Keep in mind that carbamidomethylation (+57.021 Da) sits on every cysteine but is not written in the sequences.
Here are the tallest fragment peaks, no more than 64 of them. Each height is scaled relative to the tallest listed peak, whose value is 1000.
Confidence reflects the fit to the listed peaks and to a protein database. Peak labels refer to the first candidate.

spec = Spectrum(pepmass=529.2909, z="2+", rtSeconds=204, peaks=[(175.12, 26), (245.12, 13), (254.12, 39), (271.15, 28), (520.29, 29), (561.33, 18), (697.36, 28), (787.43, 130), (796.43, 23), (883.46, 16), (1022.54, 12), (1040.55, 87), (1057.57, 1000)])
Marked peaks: 175.12 [y1], 561.33 [y5], 787.43 [y7], 271.15 [b2], 697.36 [b6], 796.43 [b7], 883.46 [b8], 245.12 [y2-NH3], 254.12 [b2-NH3], 520.29 [p-H2O^2+], 1057.57 [p]
Candidate: NRPETVVSR
Chance of being right: 99%
PTMs: none
Precursor mass error: -0.3 ppm
Cleavages seen: 5 of 8
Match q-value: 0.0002

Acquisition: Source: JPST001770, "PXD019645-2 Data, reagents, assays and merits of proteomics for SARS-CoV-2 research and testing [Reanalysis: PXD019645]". Digested with trypsin. What were the spectra measured on? Orbitrap Fusion Lumos.